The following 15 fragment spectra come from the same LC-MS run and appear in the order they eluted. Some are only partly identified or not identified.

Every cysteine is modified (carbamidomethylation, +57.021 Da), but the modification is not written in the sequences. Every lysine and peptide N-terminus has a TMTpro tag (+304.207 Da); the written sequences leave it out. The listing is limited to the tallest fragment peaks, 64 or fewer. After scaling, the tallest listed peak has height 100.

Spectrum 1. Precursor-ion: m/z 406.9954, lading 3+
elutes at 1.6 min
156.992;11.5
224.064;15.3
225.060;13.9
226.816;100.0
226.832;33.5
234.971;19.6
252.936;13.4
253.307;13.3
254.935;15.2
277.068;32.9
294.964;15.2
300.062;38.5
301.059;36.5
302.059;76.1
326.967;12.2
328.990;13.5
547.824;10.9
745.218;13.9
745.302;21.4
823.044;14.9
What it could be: no reliable match

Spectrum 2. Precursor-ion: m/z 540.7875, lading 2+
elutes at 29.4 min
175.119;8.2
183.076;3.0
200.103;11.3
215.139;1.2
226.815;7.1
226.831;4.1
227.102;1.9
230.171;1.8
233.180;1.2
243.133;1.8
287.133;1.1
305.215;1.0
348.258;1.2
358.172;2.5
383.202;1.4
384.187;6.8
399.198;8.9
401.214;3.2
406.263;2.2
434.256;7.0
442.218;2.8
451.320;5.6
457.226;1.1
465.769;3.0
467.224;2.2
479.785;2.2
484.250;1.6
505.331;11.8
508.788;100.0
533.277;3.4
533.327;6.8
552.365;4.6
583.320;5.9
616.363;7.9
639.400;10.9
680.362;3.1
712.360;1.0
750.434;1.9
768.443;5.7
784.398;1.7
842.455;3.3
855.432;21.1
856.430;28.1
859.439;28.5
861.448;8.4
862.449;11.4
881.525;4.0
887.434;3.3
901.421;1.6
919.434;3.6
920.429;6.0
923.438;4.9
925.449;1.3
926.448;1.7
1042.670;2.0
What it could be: no peptide assigned

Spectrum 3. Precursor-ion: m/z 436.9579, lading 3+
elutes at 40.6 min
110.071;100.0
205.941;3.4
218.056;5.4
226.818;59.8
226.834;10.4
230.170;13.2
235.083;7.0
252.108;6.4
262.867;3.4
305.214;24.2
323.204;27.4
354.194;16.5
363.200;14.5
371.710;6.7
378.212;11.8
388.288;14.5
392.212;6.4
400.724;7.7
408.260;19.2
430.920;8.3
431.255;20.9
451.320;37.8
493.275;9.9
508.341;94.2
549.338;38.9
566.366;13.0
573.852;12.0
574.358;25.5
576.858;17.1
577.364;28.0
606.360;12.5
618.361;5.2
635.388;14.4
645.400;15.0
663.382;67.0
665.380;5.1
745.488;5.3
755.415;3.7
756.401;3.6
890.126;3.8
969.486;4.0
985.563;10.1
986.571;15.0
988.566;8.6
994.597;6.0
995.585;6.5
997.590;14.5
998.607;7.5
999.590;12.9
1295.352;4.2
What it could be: no reliable match

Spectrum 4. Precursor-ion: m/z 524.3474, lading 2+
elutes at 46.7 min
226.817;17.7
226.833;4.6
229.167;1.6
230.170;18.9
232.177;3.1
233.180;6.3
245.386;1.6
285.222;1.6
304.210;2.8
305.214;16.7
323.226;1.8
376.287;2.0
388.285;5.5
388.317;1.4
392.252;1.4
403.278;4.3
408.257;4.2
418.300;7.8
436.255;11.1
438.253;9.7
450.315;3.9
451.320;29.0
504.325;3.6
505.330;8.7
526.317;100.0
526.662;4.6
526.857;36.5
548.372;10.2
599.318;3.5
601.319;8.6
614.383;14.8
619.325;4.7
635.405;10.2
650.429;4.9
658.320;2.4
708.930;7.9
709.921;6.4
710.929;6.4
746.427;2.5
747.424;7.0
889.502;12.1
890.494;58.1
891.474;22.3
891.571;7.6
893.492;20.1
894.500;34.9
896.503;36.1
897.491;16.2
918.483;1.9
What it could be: unidentified

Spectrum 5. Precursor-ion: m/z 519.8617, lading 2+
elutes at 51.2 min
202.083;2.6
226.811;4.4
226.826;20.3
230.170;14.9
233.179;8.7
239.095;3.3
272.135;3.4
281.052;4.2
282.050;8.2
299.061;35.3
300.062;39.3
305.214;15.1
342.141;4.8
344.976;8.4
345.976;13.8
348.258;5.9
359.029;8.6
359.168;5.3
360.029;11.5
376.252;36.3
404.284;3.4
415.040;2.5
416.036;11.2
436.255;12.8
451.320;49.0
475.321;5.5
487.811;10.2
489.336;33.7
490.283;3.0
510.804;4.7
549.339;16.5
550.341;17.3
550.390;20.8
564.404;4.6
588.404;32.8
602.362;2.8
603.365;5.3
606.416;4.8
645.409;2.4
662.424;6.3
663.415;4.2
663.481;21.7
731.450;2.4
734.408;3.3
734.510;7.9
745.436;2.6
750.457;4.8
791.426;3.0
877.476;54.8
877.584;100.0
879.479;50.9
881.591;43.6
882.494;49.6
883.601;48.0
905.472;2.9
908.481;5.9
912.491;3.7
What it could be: no confident match

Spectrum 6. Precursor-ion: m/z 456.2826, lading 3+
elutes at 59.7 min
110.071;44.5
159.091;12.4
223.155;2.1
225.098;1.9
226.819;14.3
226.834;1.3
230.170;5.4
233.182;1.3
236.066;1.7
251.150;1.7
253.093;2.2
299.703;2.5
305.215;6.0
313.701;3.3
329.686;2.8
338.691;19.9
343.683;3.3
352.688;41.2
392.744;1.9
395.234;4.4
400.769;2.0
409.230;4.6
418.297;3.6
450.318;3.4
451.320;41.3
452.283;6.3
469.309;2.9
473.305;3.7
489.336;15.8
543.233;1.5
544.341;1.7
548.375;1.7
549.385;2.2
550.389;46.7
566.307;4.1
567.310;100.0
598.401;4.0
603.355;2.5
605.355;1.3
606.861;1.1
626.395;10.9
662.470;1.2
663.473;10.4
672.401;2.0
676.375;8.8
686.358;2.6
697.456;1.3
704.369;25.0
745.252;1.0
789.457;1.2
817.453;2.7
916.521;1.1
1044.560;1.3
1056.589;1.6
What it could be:
1. MPNGLVK (0.35)
2. something else (0.65)
Interpreted peaks: 451.320 y1, 550.389 y2, 663.473 y3, 704.369 b4, 817.453 b5, 916.521 b6, 686.358 b4-H2O, 676.375 a4, 789.457 a5, 305.215 whole tag

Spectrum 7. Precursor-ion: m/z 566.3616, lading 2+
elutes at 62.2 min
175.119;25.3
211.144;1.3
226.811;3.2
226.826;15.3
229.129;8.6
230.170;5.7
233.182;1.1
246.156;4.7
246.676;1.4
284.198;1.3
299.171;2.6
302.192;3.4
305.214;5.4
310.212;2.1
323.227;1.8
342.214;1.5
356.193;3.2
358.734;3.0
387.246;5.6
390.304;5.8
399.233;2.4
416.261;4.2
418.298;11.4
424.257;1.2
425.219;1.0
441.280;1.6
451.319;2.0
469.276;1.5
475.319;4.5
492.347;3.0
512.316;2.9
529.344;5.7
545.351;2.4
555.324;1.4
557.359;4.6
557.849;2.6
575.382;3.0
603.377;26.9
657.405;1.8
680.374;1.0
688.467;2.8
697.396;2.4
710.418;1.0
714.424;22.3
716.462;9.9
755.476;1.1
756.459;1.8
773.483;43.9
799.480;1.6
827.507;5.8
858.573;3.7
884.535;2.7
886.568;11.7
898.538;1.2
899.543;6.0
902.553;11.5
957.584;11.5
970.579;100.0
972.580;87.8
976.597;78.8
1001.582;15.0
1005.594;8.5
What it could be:
1. LGQLGIAR (0.98)
Modified residues: only the fixed ones
Theoretical neutral mass: 1130.7096 Da
Bond coverage: 7 of 7
Interpreted peaks: 175.119 y1, 246.156 y2, 416.261 y4, 529.344 y5, 657.405 y6, 714.424 y7, 418.298 b1, 475.319 b2, 603.377 b3, 716.462 b4, 773.483 b5, 886.568 b6, 229.129 y2-NH3, 342.214 y3-NH3, 399.233 y4-NH3, 512.316 y5-NH3, 697.396 y7-NH3, 755.476 b5-H2O, 756.459 b5-NH3, 390.304 a1, 575.382 a3, 688.467 a4, 858.573 a6, 557.359 precursor-H2O++, 557.849 precursor-NH3++, 284.198 LGI internal, 299.171 GQL internal, 356.193 GQLG internal, 305.214 whole tag

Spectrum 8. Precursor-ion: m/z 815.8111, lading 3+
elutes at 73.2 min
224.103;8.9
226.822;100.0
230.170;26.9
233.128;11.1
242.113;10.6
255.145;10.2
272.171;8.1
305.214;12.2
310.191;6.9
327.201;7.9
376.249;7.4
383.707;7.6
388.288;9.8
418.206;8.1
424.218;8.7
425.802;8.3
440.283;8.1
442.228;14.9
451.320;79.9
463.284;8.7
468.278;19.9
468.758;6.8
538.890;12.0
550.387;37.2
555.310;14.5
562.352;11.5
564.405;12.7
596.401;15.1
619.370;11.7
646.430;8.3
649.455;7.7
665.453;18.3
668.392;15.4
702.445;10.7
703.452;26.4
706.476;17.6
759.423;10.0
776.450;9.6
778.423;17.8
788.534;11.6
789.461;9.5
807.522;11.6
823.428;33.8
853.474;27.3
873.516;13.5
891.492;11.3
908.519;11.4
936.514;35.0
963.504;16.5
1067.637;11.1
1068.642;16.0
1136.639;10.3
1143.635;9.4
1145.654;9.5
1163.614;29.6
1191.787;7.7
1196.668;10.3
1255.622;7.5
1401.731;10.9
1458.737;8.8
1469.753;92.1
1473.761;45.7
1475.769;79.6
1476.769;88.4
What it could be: none found
Several fragments fit a peptide of similar m/z: GTVGM(ox)GIPGSISPYTGVVK, 3+, precursor 815.46. Ions: 451.320 y1, 463.284 b2, 550.387 y2, 562.352 b3, 619.370 b4, 649.455 y3, 706.476 y4, 807.522 y5, 823.428 b6, 936.514 b7, 1067.637 y7

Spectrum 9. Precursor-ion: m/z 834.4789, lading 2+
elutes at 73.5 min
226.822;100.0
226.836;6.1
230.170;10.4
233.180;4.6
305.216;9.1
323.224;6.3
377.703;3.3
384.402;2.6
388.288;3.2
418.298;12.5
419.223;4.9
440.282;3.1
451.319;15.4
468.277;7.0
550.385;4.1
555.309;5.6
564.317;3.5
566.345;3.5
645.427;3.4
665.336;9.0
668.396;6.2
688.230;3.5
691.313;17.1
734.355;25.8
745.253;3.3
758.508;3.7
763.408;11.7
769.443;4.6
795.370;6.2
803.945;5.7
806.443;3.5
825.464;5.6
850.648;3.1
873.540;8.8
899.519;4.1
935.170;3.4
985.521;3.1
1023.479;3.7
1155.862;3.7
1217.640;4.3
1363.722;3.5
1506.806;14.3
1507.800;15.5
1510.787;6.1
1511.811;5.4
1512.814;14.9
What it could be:
1. YSITFSVDK (0.90)
Modified residues: only the fixed ones
Theoretical neutral mass: 1666.9427 Da
Bond coverage: 6 of 8
Interpreted peaks: 451.319 y1, 566.345 y2, 899.519 y5, 468.277 b1, 555.309 b2, 668.396 b3, 769.443 b4, 1217.640 b8, 985.521 b6-H2O, 440.282 a1, 825.464 precursor-H2O++, 305.216 whole tag

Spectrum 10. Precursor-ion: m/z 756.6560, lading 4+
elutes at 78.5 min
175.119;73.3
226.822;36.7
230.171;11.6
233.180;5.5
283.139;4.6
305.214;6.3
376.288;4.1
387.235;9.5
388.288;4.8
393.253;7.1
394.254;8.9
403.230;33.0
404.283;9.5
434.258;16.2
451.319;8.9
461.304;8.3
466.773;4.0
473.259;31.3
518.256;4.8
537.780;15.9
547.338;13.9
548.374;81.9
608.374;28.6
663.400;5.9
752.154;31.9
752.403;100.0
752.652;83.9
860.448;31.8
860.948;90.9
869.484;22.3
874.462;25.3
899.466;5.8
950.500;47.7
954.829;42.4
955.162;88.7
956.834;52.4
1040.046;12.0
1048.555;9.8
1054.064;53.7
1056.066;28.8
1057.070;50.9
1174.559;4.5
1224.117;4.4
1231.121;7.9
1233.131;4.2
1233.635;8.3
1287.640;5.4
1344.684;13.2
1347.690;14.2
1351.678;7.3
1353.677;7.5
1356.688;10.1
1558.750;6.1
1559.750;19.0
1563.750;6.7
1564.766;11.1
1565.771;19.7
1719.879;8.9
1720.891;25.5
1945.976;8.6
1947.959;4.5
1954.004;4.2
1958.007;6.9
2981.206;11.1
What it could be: no peptide assigned

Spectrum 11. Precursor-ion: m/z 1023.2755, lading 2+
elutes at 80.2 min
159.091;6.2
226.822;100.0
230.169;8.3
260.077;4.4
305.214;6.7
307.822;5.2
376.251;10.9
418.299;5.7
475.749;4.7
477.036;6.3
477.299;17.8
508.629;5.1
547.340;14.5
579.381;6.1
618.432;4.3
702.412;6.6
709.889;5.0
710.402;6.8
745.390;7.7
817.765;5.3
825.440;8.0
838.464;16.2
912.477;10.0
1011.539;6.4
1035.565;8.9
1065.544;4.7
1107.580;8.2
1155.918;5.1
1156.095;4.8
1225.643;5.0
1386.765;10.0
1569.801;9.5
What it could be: no confident match
Several fragments fit a peptide of similar m/z: ATPQWFVSMDQK, 2+, precursor 1023.55. Ions: 477.299 b2, 579.381 y2, 702.412 b4, 825.440 y4, 912.477 y5, 1011.539 y6, 1035.565 b6, 1569.801 y10

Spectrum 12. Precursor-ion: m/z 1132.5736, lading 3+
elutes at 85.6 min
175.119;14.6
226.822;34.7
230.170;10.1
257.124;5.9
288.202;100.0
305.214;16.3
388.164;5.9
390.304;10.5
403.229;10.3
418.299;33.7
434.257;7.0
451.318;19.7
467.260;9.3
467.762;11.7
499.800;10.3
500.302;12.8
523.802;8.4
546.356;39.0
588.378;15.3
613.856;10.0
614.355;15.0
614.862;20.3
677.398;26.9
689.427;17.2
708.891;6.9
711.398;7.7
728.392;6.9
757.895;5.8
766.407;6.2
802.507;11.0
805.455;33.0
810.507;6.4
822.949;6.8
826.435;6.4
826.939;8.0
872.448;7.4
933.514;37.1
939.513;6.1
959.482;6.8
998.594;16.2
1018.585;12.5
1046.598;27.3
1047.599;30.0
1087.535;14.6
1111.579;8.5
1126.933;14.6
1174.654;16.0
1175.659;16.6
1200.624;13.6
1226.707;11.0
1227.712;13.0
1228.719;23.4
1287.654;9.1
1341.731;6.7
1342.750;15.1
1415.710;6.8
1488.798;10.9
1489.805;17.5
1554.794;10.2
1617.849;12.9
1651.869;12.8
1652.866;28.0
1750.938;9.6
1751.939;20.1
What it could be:
1. EFFGSSQLSQFM(ox)DQTNPLSEITHK (0.99)
Modified residues: oxidation on M12
Theoretical neutral mass: 3394.7001 Da
Bond coverage: 15 of 23
Interpreted peaks: 451.318 y1, 588.378 y2, 689.427 y3, 802.507 y4, 1018.585 y6, 1228.719 y8, 614.862 y8++, 1342.750 y9, 434.257 b1, 728.392 b3, 872.448 b5, 959.482 b6, 1087.535 b7, 1200.624 b8, 1287.654 b9, 1415.710 b10, 305.214 whole tag
Looks chimeric with: LQMQQLQQNNIVYFDLDKYDIR, 3+, precursor 1131.94. Ions: 175.119 y1, 288.202 y2, 403.229 y3, 546.356 b2, 677.398 b3, 805.455 b4, 933.514 b5, 998.594 y5, 1046.598 b6, 1174.654 b7, 1226.707 y7, 1341.731 y8, 1488.798 y9, 1651.869 y10, 1750.938 y11

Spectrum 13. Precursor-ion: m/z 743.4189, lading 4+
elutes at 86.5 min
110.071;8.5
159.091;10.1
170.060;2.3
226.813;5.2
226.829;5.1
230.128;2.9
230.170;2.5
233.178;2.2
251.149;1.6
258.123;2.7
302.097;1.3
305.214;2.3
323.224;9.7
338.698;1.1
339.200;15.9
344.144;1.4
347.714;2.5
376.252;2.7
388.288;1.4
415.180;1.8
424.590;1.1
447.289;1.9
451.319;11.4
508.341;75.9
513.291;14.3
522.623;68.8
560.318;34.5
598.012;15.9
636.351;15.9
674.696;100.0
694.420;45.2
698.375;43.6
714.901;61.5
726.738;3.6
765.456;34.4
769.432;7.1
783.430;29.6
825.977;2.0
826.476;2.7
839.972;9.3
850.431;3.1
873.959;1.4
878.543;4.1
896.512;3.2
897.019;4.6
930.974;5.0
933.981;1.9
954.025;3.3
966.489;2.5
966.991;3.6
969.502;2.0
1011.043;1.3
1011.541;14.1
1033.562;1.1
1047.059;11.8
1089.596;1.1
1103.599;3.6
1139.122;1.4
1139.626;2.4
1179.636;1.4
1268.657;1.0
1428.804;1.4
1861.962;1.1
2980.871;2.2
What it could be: unassigned

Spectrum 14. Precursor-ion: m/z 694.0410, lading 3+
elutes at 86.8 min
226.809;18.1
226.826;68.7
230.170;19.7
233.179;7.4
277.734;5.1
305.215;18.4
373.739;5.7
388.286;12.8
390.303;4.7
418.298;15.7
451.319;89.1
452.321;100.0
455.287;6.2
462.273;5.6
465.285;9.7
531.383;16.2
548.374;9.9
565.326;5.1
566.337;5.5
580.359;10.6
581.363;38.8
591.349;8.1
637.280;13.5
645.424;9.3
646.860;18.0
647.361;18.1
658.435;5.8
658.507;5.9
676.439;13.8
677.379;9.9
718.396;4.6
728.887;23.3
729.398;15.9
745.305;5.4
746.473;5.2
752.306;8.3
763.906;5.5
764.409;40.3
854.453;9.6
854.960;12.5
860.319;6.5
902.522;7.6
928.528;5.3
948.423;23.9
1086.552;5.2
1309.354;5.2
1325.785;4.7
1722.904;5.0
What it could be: unassigned

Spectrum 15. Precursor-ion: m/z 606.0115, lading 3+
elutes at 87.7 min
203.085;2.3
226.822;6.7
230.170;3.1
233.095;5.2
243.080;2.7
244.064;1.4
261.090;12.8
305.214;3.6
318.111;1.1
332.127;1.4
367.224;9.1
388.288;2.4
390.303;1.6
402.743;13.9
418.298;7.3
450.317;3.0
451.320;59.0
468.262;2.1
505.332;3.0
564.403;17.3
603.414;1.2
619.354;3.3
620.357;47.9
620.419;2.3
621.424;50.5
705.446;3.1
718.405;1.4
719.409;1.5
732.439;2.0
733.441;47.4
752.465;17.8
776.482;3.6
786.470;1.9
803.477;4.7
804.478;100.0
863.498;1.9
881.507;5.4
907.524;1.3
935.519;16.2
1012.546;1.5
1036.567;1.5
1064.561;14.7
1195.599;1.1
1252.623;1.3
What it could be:
1. LSDLAMEMGLK (0.99)
Modified residues: only the fixed ones
Theoretical neutral mass: 1815.0131 Da
Bond coverage: 10 of 10
Interpreted peaks: 451.320 y1, 564.403 y2, 621.424 y3, 752.465 y4, 881.507 y5, 1012.546 y6, 418.298 b1, 505.332 b2, 620.357 b3, 733.441 b4, 804.478 b5, 935.519 b6, 1064.561 b7, 1195.599 b8, 1252.623 b9, 603.414 y3-H2O, 863.498 y5-H2O, 786.470 b5-H2O, 390.303 a1, 705.446 a4, 776.482 a5, 907.524 a6, 1036.567 a7, 203.085 AM internal, 233.095 ME-CO internal, 243.080 ME-H2O internal, 261.090 ME internal, 318.111 EMG internal, 332.127 AME internal, 305.214 whole tag

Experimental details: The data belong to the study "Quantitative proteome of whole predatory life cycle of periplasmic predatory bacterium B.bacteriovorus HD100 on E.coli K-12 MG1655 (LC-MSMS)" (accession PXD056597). The specimen is from Bdellovibrio bacteriovorus HD100. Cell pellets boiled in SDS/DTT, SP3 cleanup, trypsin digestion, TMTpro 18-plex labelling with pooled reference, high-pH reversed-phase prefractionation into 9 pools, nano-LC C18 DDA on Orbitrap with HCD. Experimental condition: strain: HD100 and K-12 MG1655; material: cell pellet; genotype: wild type; medium: Ca/HEPES buffer. Enzyme: trypsin. Run on Orbitrap Fusion Lumos.